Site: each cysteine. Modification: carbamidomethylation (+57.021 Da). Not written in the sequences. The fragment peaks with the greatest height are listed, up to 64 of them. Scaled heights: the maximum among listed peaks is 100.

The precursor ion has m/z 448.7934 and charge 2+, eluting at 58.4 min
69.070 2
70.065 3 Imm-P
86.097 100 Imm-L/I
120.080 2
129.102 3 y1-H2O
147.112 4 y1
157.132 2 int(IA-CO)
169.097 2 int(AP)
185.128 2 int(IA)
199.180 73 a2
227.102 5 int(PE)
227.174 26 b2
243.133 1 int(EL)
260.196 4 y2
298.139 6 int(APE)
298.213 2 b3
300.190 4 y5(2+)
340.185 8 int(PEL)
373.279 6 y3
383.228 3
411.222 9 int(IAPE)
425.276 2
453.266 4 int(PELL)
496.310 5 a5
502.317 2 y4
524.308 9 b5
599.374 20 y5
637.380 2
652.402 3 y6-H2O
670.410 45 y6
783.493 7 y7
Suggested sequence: IIAPELLK
Estimated confidence: near certain, 99%
Mods: none
Mass error: -2.2 ppm
Matched intensity: 97%
Backbone bonds with an ion: 7 of 7
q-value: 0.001
Neutral mass: 895.572 Da

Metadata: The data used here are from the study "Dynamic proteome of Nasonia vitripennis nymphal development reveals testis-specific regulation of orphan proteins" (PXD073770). The origin of the sample is Nasonia vitripennis. The peptides come from proteins digested with trypsin. Run on Q Exactive HF.